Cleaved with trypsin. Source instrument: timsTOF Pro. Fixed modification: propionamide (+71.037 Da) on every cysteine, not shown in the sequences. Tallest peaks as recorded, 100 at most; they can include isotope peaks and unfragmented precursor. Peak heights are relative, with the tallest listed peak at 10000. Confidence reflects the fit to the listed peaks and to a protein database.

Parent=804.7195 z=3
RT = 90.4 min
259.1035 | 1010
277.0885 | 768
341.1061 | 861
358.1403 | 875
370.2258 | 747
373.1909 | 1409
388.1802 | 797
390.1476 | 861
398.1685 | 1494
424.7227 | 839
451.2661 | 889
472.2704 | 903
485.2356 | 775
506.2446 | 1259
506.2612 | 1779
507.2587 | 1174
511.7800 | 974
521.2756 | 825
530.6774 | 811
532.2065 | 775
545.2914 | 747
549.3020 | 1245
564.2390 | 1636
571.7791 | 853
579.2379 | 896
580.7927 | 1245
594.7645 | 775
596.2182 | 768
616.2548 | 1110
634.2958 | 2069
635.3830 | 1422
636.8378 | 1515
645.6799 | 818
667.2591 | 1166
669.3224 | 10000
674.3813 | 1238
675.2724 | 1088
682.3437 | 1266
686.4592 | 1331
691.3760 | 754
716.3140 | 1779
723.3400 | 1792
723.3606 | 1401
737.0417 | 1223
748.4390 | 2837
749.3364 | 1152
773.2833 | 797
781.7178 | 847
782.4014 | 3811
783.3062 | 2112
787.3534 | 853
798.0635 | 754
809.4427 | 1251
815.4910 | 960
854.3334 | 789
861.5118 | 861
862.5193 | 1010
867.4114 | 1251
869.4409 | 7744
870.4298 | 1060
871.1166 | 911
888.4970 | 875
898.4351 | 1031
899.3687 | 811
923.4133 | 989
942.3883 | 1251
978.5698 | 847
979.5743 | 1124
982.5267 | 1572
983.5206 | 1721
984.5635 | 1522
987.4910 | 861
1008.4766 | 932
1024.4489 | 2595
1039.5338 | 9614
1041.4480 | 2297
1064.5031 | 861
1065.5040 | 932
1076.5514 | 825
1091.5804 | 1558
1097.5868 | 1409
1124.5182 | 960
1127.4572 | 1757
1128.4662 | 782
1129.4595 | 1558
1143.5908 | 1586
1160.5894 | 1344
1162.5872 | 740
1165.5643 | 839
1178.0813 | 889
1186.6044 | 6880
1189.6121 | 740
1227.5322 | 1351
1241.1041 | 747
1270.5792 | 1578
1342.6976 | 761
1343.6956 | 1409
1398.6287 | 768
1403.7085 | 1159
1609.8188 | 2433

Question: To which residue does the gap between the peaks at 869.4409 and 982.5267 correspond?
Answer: Between the peaks lies a gap of 113.0858, matching leucine or isoleucine (L/I), for which the residue mass is 113.0841.

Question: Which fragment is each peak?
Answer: y3-NH3 (388.1802), b4 (398.1685), y4 (506.2612), y5 (669.3224), y6 (782.4014), b7 (783.3062), y7 (869.4409), y8 (982.5267), y9 (1039.5338), y18 2+ (1065.5040), b10 (1127.4572), b10 isotope (1128.4662), y10 (1186.6044), y12 (1342.6976)

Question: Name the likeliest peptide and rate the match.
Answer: ANPDPNCCLGVFGLSLYTTER, probability 0.99

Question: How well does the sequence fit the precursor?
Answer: Calculated m/z: 804.7156; error: +4.8 ppm.

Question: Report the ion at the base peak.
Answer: You are looking at y5 at m/z 669.3224, which corresponds to the last 5 residues (YTTER), charge 1+.

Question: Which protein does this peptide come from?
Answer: Transformer-2 protein homolog beta (TRA2B, P62995), residues 112 to 132.